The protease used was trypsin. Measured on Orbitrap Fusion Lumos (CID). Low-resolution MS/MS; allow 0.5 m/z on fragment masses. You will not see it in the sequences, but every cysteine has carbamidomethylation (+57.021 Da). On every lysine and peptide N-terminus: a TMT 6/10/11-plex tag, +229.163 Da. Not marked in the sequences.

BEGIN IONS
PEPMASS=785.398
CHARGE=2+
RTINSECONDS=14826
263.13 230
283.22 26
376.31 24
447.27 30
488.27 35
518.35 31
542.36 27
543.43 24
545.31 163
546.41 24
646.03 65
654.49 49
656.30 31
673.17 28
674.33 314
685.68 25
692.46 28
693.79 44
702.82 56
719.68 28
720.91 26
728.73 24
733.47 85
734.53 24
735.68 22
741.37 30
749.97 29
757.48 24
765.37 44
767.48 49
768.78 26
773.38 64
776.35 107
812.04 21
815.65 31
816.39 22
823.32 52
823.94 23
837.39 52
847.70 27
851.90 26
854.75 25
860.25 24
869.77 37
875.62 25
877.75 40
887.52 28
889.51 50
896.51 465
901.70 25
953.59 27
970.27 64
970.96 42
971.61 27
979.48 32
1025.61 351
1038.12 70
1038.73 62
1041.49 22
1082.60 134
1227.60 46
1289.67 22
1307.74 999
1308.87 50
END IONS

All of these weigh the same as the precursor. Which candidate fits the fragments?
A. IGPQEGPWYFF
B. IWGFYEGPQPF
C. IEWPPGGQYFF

Candidate B: IWGFYEGPQPF.

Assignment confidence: confident
Assignments: 263.13 [y2], 488.27 [y4], 545.31 [y5], 546.41 [y5 isotope], 656.30 [y6-H2O], 674.33 [y6], 733.47 [b4], 734.53 [b4 isotope], 776.35 [precursor-H2O 2+], 837.39 [y7], 896.51 [b5], 1025.61 [b6], 1041.49 [y9], 1082.60 [b7], 1227.60 [y10], 1289.67 [b9-H2O], 1307.74 [b9], 1308.87 [b9 isotope]